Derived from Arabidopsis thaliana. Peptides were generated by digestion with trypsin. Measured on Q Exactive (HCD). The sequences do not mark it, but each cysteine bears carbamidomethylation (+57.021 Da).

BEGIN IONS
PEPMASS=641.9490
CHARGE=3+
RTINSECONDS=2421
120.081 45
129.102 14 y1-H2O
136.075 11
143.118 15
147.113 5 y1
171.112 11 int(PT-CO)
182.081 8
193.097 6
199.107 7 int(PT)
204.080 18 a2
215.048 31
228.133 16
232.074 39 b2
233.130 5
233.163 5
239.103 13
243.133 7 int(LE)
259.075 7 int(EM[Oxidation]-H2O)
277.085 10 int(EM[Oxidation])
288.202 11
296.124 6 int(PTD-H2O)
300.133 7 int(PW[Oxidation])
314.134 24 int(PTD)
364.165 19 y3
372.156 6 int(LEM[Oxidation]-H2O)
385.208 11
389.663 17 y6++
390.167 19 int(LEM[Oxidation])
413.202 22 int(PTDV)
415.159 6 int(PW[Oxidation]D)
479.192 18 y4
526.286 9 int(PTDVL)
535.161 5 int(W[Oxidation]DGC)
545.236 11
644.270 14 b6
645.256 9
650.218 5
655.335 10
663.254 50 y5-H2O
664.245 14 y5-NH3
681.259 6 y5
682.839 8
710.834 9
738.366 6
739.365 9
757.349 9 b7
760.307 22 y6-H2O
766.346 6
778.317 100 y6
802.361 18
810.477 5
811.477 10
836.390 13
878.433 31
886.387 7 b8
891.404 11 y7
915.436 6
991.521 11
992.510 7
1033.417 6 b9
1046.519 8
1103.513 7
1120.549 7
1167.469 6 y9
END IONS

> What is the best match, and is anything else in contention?
ACPTDVLEM[Oxidation]IPW[Oxidation]DGCK - good

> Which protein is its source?
Photosystem I iron-sulfur center (psaC, P62090), residues 20 to 35.

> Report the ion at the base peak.
The ion observed at m/z 778.317 is y6. It represents the last 6 residues (PWDGCK), charge 1+.

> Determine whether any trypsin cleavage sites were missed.
Zero.

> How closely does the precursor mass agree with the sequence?
The calculated m/z comes out at 641.9477, for an error of +2.0 ppm.